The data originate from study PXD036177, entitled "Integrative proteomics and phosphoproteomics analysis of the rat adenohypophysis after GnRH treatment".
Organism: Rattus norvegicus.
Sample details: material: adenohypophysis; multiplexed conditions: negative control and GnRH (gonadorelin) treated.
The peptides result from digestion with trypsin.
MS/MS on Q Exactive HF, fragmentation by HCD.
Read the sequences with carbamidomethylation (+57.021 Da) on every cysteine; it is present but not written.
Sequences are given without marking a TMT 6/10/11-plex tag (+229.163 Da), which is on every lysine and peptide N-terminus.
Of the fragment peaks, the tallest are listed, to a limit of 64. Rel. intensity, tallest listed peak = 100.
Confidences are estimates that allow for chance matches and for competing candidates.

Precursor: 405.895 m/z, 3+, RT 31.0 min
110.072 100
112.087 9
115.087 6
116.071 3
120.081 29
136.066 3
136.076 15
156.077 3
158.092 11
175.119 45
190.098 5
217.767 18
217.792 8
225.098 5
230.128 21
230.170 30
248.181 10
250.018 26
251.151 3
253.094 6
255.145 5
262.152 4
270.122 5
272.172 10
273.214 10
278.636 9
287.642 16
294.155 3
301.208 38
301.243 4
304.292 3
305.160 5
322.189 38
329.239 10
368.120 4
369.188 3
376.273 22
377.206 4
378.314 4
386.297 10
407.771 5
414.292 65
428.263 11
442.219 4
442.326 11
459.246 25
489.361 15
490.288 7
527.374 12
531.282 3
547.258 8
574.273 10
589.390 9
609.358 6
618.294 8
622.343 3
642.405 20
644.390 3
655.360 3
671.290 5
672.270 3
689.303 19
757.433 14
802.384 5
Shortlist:
1. ALLDDHFR, probability 0.99
PTMs: only the fixed ones
Backbone bonds with an ion: 7 of 7
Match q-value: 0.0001
From protein: Ankyrin repeat and BTB/POZ domain-containing protein 1 (Abtb1, Q5XIU1)
Location: 299-306
Fragment ions:
110.072 100 Imm-H
112.087 9 Imm-R-NH3
115.087 6 unknown
116.071 3 unknown
120.081 29 Imm-F
136.066 3 unknown
136.076 15 unknown
156.077 3 unknown
158.092 11 y1-NH3
175.119 45 y1
190.098 5 unknown
217.767 18 unknown
217.792 8 unknown
225.098 5 int DH-CO
230.128 21 y3(2+)
230.170 30 tag ion
248.181 10 unknown
250.018 26 unknown
251.151 3 unknown
253.094 6 int DH
255.145 5 unknown
262.152 4 unknown
270.122 5 unknown
272.172 10 unknown
273.214 10 a1
278.636 9 y4-H2O(2+)
287.642 16 y4(2+)
294.155 3 unknown
301.208 38 b1
301.243 4 unknown
304.292 3 unknown
305.160 5 y2-NH3
322.189 38 y2
329.239 10 unknown
368.120 4 int DDH
369.188 3 unknown
376.273 22 unknown
377.206 4 unknown
378.314 4 unknown
386.297 10 a2
407.771 5 unknown
414.292 65 b2
428.263 11 unknown
442.219 4 y3-NH3
442.326 11 unknown
459.246 25 y3
489.361 15 unknown
490.288 7 unknown
527.374 12 b3
531.282 3 unknown
547.258 8 unknown
574.273 10 y4
589.390 9 unknown
609.358 6 unknown
618.294 8 unknown
622.343 3 unknown
642.405 20 b4
644.390 3 unknown
655.360 3 unknown
671.290 5 y5-H2O
672.270 3 y5-NH3
689.303 19 y5
757.433 14 b5
802.384 5 y6